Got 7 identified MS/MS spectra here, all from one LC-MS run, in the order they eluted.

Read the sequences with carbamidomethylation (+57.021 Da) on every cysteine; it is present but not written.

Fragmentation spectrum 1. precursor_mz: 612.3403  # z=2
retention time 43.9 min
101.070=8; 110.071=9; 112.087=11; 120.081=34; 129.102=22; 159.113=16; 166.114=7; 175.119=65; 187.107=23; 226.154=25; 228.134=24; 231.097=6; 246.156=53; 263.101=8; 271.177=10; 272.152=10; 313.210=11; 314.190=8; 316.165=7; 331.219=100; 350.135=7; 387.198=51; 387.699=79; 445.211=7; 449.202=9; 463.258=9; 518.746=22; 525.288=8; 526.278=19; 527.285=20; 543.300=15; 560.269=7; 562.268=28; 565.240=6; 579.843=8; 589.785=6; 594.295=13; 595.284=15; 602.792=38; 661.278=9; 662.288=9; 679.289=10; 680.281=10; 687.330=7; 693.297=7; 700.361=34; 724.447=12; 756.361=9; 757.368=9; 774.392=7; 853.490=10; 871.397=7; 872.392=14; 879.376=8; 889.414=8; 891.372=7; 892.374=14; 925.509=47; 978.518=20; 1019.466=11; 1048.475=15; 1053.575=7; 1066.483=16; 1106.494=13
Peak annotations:
  175.119 y(1)+ +R
  246.156 y(2)+ +A
  700.361 y(6)+
  925.509 y(8)+ +PK
  463.258 y(8)++
  1053.575 y(10)+ +GA
  527.285 y(10)++
  228.134 b(3)+ +VAG
  978.518 b(10)+
  525.288 b(11)++ +A
  112.087 Imm-R-NH3
Top candidate: VAGAPKPEIDAR, probability 99%
Further peaks fit a co-eluting peptide: VSFDTEPDRR/2 at m/z 611.30, with b(2)+ 187.107, y(2)+ 331.219, b(4)+ 449.202, y(4)+ 543.300, b(6)+ 679.289, b(8)+ 891.372

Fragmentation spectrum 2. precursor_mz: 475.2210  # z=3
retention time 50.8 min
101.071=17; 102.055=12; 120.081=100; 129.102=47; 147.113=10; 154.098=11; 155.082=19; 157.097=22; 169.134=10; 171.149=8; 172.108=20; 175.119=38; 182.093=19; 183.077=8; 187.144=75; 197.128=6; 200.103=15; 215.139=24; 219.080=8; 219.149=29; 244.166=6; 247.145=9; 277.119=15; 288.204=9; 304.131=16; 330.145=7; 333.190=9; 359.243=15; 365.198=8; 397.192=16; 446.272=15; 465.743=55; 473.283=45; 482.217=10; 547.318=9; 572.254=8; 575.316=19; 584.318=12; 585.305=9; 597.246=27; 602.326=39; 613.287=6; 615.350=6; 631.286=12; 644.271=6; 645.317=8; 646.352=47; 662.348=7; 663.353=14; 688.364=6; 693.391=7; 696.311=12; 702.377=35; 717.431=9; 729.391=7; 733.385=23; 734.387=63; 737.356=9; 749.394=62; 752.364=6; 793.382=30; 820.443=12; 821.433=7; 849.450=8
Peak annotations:
  175.119 y(1)+ +R
  482.217 y(3)+ +FC
  597.246 y(4)+ +D
  696.311 y(5)+ +V
  397.192 y(6)++ +P
  631.286 b(6)+
  613.287 b(6)-H2O+
  120.081 Imm-F
Top candidate: SKCPSAPVDFCR, probability 90%
Further peaks fit a co-eluting peptide: GVM[+15.9949]AELTGR/2 at m/z 475.24, with b(2)+ 157.097, b(3)+ 304.131, y(3)+ 333.190, y(4)+ 446.272, y(5)+ 575.316, y(6)+ 646.352

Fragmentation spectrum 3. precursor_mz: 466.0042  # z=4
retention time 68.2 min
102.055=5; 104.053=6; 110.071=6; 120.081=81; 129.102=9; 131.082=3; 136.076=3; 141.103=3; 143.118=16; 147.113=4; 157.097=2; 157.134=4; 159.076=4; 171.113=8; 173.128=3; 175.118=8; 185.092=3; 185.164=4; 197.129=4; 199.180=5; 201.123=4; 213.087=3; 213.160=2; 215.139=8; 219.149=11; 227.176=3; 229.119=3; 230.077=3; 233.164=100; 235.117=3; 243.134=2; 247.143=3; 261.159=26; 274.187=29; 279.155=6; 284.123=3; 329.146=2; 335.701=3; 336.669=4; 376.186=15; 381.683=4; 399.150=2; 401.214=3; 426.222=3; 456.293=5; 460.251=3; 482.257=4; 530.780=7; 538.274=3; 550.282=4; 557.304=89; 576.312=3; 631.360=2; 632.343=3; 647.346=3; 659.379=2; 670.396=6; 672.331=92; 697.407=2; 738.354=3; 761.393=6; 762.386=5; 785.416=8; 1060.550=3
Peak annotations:
  147.113 y(1)+ +K
  697.407 y(6)+
  482.257 y(8)++ +HE
  1060.550 y(9)+ +P
  530.780 y(9)++
  247.143 b(2)+ +FV
  129.102 y(1)-H2O+
  219.149 a(2)+
  102.055 Imm-E
  110.071 Imm-H
  120.081 Imm-F
Top candidate: FVNDVLLPHESVQHVK, probability 90%
Further peaks fit a co-eluting peptide: FIDPADVR/2 at m/z 466.75, with y(1)+ 175.118, b(2)+ 261.159, y(2)+ 274.187, b(3)+ 376.186, y(4)+ 460.251, y(5)+ 557.304, y(6)+ 672.331, y(7)+ 785.416

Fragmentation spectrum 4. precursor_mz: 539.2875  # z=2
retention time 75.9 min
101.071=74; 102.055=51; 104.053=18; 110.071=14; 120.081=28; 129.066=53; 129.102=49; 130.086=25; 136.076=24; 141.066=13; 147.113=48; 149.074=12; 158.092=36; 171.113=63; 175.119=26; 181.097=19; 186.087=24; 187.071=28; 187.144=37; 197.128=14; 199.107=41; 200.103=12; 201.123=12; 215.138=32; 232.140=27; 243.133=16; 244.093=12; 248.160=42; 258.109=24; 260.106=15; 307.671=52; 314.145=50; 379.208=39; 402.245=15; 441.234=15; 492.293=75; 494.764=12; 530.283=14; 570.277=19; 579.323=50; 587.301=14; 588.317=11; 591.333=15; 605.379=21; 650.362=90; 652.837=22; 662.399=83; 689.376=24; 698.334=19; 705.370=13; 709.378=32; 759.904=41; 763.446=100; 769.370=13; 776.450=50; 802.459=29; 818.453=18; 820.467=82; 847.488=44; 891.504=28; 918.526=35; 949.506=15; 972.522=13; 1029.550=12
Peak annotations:
  175.119 y(1)+ +R
  232.140 y(2)+ +G
  379.208 y(3)+ +F
  492.293 y(4)+ +L
  605.379 y(5)+ +I
  662.399 y(6)+ +G
  763.446 y(7)+ +T
  820.467 y(8)+ +G
  949.506 y(9)+ +E
  129.066 b(2)+ +AG
  258.109 b(3)+ +E
  158.092 y(1)-NH3+
  802.459 y(8)-H2O+
  494.764 y(10)-H2O++
  101.071 a(2)+
  530.283 p-H2O++
  244.093 int. GEG
  102.055 Imm-E
  120.081 Imm-F
Top candidate: AGEGTGILFGR, probability 99%
Further peaks fit a co-eluting peptide: NAQIAGFLSR/2 at m/z 538.80, with b(2)+ 186.087, b(3)+ 314.145, y(5)+ 579.323, y(6)+ 650.362, y(8)+ 891.504

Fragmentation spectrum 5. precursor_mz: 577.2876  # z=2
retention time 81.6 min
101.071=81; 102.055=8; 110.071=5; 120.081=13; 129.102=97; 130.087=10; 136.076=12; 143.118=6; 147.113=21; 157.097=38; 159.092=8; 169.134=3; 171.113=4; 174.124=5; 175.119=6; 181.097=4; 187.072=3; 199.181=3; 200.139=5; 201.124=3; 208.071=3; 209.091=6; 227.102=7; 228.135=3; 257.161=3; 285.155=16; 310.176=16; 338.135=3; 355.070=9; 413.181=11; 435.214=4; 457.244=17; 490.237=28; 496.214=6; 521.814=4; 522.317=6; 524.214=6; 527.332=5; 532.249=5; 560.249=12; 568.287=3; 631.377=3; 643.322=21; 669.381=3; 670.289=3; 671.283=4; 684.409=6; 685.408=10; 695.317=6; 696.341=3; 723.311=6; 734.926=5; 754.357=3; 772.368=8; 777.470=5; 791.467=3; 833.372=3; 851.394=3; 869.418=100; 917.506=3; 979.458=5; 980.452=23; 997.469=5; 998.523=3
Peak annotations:
  147.113 y(1)+ +K
  310.176 y(2)+ +Y
  457.244 y(3)+ +F
  643.322 y(4)+ +W
  772.368 y(5)+ +E
  869.418 y(6)+ +P
  435.214 y(6)++
  997.469 y(7)+ +Q
  157.097 b(2)+ +GV
  285.155 b(3)+ +Q
  130.087 y(1)-NH3+
  754.357 y(5)-H2O+
  979.458 y(7)-H2O+
  980.452 y(7)-NH3+
  490.237 y(7)-H2O++
  129.102 a(2)+
  257.161 a(3)+
  568.287 p-H2O++
  200.139 int. VQ-CO
  209.091 int. PE-H2O
  227.102 int. PE
  228.135 int. VQ
  413.181 int. PEW
  560.249 int. PEWF
  723.311 int. PEWFY
  101.071 Imm-Q
  102.055 Imm-E
  120.081 Imm-F
  136.076 Imm-Y
  159.092 Imm-W
Top candidate: GVQPEWFYK, probability 99%

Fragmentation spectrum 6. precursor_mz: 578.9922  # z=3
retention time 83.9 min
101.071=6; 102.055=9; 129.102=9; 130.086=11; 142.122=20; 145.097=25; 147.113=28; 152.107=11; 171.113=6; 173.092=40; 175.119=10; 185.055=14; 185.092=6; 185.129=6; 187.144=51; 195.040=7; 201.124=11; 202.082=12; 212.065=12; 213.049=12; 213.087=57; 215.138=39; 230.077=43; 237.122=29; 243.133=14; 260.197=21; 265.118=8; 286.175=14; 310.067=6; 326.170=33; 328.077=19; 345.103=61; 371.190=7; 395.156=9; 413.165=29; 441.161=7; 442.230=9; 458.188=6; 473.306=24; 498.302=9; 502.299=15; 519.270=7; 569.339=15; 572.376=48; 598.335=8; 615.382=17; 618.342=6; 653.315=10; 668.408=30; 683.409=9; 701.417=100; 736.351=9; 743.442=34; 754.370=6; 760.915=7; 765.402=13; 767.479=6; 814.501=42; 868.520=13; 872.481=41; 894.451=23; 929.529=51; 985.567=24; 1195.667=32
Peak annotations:
  147.113 y(1)+ +K
  260.197 y(2)+ +I
  498.302 y(4)+ +HT
  569.339 y(5)+ +A
  668.408 y(6)+ +V
  767.479 y(7)+ +V
  868.520 y(8)+ +T
  1195.667 y(11)+ +PTE
  598.335 y(11)++
  760.915 y(14)++ +PDL
  215.138 b(2)+ +LT
  129.102 y(1)-H2O+
  130.086 y(1)-NH3+
  187.144 a(2)+
  326.170 int. PDL
  653.315 int. PDLPTE
  102.055 Imm-E
Top candidate: LTPDLPTETVVAHTIK, probability 99%
Further peaks fit a co-eluting peptide: TALEQIDLVR/2 at m/z 579.33, with b(2)+ 173.092, y(1)+ 175.119, b(3)+ 286.175, y(4)+ 502.299, y(5)+ 615.382, y(6)+ 743.442, y(7)+ 872.481, y(8)+ 985.567

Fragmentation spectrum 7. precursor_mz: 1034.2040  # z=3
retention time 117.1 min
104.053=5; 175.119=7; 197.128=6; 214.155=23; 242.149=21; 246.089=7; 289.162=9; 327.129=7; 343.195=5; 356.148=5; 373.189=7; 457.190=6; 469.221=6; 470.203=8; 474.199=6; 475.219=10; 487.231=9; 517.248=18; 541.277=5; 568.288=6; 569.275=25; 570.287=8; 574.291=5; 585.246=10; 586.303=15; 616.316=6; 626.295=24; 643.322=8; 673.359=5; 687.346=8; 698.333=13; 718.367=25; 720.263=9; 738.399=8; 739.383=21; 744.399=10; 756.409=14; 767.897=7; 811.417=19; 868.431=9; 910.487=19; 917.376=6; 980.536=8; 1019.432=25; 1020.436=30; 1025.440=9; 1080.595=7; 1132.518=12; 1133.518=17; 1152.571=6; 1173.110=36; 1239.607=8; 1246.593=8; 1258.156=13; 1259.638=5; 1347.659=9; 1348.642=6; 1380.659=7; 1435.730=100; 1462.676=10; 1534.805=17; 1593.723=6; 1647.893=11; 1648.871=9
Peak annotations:
  175.119 y(1)+ +R
  289.162 y(2)+ +N
  475.219 y(4)+ +GE
  574.291 y(5)+ +V
  673.359 y(6)+ +V
  744.399 y(7)+ +A
  980.536 y(9)+ +HV
  1152.571 y(11)+ +GD
  1239.607 y(12)+ +S
  1435.730 y(14)+ +PV
  718.367 y(14)++
  1534.805 y(15)+ +V
  767.897 y(15)++
  1647.893 y(16)+ +L
  1173.110 y(22)++
  1258.156 y(24)++ +GL
  242.149 b(2)+ +QI
  373.189 b(3)+ +M
  487.231 b(4)+ +N
  586.303 b(5)+ +V
  643.322 b(6)+ +G
  756.409 b(7)+ +L
  469.221 b(4)-H2O+
  470.203 b(4)-NH3+
  568.288 b(5)-H2O+
  569.275 b(5)-NH3+
  626.295 b(6)-NH3+
  738.399 b(7)-H2O+
  739.383 b(7)-NH3+
  1648.871 b(15)-NH3+
  214.155 a(2)+
  197.128 int. VP
  246.089 int. MN
  343.195 int. TQL
  457.190 int. PEET
  698.333 int. PEETQL
  104.053 Imm-M
Top candidate: QIMNVGLPEETQLLVPVSGDHVAVVGENR, probability 99%

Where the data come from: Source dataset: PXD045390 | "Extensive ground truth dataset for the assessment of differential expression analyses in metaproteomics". Peptides were produced with trypsin as the protease. How were the spectra acquired? On Orbitrap Exploris 480, using HCD.